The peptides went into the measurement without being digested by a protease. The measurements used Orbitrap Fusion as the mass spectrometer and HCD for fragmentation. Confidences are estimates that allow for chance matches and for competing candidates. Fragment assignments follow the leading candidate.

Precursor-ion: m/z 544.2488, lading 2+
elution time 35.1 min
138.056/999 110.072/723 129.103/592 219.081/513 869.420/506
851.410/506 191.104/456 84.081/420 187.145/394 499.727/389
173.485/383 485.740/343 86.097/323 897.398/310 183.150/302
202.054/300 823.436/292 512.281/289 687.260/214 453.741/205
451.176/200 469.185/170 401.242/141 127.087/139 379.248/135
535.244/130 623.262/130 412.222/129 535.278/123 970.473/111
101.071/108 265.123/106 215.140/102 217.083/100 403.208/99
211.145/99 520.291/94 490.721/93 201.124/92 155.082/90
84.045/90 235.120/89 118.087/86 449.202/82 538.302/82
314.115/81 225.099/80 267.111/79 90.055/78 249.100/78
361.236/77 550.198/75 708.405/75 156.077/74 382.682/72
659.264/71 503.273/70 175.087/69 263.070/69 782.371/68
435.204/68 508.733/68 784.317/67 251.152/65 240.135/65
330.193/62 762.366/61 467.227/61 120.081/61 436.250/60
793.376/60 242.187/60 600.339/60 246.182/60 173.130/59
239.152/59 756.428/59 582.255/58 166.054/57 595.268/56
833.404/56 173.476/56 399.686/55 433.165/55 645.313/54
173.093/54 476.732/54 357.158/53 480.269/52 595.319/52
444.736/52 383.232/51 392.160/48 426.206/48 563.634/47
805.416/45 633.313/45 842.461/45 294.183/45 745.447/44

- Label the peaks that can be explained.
  - 110.072: imm. H
- 191.104: y2
- 499.727: b9^2
- 86.097: imm. L/I
- 897.398: b8
- 687.260: b6
- 401.242: y4
- 535.244: prec-H2O^2
- 520.291: y5-H2O
- 490.721: b9-H2O^2
- 449.202: b8^2
- 538.302: y5
- 90.055: y1
- 550.198: b5
- 659.264: a6
- 784.317: b7
- 173.093: y2-H2O
- 383.232: y4-H2O

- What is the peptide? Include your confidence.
  TMDCVHPLTA
ID confidence: 0.95
Further peaks fit a co-eluting peptide: KLHSELDM(ox)V (2+), giving y1 118.087, b2 242.187, y2 265.123, b3 379.248, b5 595.319, b6 708.405, b7 823.436, b8 970.473